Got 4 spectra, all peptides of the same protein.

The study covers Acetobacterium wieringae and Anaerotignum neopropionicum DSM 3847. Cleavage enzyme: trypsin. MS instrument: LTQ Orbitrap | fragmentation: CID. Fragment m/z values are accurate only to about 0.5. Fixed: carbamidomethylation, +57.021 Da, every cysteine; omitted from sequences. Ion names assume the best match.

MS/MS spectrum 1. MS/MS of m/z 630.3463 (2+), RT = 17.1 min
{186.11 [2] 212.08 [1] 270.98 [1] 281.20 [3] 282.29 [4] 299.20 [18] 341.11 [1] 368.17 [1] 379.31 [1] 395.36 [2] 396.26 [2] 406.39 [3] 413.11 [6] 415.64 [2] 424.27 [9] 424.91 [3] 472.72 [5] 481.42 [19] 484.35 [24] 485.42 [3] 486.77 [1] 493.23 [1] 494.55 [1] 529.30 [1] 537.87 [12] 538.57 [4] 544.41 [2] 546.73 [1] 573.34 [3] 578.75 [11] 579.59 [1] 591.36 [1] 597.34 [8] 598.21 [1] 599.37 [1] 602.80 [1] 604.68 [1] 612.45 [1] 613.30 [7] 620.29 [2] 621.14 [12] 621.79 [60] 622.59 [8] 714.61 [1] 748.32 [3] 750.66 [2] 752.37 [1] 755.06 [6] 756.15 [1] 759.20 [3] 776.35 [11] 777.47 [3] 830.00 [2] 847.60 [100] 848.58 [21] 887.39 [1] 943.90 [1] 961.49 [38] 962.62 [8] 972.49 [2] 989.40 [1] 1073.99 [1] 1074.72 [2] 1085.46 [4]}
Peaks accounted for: 186.11 (b2) | 281.20 (b3-18) | 282.29 (b3-17) | 299.20 (b3) | 413.11 (b4) | 424.27 (y7^2) | 481.42 (y8^2) | 484.35 (y4) | 485.42 (y4 isotope) | 537.87 (y9^2) | 573.34 (y10^2) | 748.32 (a7) | 759.20 (b7-17) | 776.35 (b7) | 777.47 (b7 isotope) | 847.60 (y7) | 848.58 (y7 isotope) | 961.49 (y8) | 962.62 (y8 isotope) | 1074.72 (y9) | 1085.46 (b10)
Leading candidate: NALNPEHPVIR [0.99]

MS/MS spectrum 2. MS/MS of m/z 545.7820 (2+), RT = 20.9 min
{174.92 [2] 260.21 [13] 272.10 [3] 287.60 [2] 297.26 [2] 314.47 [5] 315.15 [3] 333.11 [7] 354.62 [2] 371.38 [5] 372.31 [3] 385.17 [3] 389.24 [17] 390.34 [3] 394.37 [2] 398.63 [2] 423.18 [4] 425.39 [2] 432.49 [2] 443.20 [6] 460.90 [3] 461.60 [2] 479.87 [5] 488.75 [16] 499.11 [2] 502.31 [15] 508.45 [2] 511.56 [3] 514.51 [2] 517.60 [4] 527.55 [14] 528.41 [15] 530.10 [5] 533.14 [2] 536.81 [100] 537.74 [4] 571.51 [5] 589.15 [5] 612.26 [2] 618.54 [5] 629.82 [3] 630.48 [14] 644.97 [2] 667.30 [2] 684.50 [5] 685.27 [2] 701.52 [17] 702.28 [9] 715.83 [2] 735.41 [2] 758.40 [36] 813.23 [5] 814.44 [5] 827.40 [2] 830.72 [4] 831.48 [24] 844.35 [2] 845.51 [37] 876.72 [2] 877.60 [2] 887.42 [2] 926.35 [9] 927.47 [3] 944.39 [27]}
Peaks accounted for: 260.21 (y2) | 315.15 (b4-18) | 333.11 (b4) | 389.24 (y3) | 390.34 (y3 isotope) | 443.20 (b6-18) | 488.75 (y9^2) | 502.31 (y4) | 536.81 (prec-18^2) | 589.15 (b7) | 630.48 (y5) | 701.52 (y6) | 758.40 (y7) | 831.48 (b9) | 845.51 (y8) | 926.35 (b10-18) | 944.39 (b10)
Leading candidate: GGMSGAQLEIK [0.99]

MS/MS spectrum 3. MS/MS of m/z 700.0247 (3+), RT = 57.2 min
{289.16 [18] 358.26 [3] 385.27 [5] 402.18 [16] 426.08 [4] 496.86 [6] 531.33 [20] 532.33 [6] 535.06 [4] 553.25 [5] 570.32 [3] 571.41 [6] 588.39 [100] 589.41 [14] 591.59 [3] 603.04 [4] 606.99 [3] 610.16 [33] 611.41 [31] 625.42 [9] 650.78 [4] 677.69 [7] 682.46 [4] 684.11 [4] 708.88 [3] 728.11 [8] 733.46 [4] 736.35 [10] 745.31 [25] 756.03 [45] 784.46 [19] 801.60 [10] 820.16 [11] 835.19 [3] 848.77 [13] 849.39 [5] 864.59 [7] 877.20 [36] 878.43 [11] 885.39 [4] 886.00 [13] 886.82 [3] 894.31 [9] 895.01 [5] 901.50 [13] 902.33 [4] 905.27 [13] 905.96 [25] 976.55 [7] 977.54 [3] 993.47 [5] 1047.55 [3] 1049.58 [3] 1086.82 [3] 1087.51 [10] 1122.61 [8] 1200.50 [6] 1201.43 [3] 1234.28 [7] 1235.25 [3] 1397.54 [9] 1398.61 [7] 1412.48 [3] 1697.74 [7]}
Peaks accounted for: 289.16 (y2) | 385.27 (y3-17) | 402.18 (y3) | 426.08 (b3) | 531.33 (y4) | 532.33 (y4 isotope) | 570.32 (y5-18) | 588.39 (y5) | 589.41 (y5 isotope) | 610.16 (b5) | 611.41 (y10^2) | 736.35 (y13-17^2 or y13-18^2) | 745.31 (y13^2) | 756.03 (b13^2) | 784.46 (b14^2) | 801.60 (y14^2) | 848.77 (b15^2) | 864.59 (y7) | 877.20 (b8) | 885.39 (y16-18^2) | 894.31 (y16^2) | 905.27 (b16^2) | 993.47 (y8) | 1087.51 (b10-18) | 1122.61 (y9) | 1397.54 (b12) | 1398.61 (b12 isotope)
Leading candidate: FYDALPAVVEEYLGEINR [0.99]

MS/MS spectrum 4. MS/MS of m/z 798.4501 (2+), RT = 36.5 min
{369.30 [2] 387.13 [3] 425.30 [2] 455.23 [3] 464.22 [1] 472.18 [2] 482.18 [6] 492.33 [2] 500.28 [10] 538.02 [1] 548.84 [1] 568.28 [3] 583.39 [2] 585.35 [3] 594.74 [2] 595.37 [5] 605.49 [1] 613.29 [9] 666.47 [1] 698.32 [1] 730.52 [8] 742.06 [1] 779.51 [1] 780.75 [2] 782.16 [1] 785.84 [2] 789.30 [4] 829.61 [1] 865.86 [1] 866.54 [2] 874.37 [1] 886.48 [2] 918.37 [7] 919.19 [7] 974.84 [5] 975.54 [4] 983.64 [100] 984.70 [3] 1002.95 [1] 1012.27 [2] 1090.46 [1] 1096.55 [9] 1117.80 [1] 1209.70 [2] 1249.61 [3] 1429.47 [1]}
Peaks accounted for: 387.13 (b4) | 482.18 (b5-18) | 492.33 (y9^2) | 500.28 (b5) | 583.39 (y5) | 585.35 (a6) | 595.37 (b6-18) | 613.29 (b6) | 730.52 (y6) | 789.30 (prec-18^2) | 866.54 (b9) | 886.48 (y8) | 983.64 (y9) | 984.70 (y9 isotope) | 1096.55 (y10) | 1249.61 (b12)
Leading candidate: ISGELLPGVFHVTAR [0.99]

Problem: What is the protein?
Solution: Pyruvate:ferredoxin oxidoreductase (nifJ_3, A0A136WEC6, Anaerotignum neopropionicum).

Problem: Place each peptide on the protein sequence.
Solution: ISGELLPGVFHVTAR (100-114), NALNPEHPVIR (206-216), FYDALPAVVEEYLGEINR (235-252), GGMSGAQLEIK (1084-1094).

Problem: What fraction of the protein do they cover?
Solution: 55 of 1175 residues (5%).